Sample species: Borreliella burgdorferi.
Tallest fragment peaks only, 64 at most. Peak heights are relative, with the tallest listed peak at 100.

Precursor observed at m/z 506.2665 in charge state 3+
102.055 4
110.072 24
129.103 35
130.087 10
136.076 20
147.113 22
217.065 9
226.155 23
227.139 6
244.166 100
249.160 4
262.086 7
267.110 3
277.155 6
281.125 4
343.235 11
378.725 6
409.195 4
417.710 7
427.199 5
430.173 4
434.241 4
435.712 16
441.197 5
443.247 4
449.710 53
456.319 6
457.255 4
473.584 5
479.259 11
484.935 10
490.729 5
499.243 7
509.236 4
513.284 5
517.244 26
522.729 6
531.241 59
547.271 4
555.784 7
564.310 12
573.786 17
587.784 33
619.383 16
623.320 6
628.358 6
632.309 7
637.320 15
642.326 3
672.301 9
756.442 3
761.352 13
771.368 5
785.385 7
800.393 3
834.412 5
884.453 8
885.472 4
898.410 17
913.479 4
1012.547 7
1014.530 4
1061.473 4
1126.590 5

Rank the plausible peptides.
M[Oxidation]NKLEEHYIVPK (prob. 0.99)

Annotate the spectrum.
m/z 244.17: y2
m/z 531.24: b8(2+)
m/z 449.71: b7(2+)
m/z 129.10: y1-18
m/z 587.78: b9(2+)
m/z 110.07: immonium H
m/z 226.16: y2-18
m/z 147.11: y1
m/z 136.08: immonium Y
m/z 898.41: b7
m/z 619.38: y5
m/z 637.32: b10(2+)
m/z 761.35: b6
m/z 564.31: y9(2+)
m/z 343.24: y3
m/z 484.94: prec-64(3+)
m/z 130.09: y1-17
m/z 632.31: b5
m/z 262.09: b2
m/z 522.73: b8-17(2+)
m/z 456.32: y4
m/z 277.16: YI internal
m/z 227.14: y2-17
m/z 628.36: y10(2+)
m/z 378.73: y6(2+)
m/z 441.20: b7-17(2+)
m/z 834.41: b7-64
m/z 513.28: HYIV internal
m/z 509.24: LEEH internal
m/z 249.16: YI-28 internal
m/z 434.24: y7-18(2+)
m/z 430.17: EHY internal
m/z 443.25: y7(2+)
m/z 457.26: y11(3+)
m/z 1014.53: y8
m/z 1061.47: b8
m/z 102.06: immonium E
m/z 756.44: y6
m/z 267.11: EH internal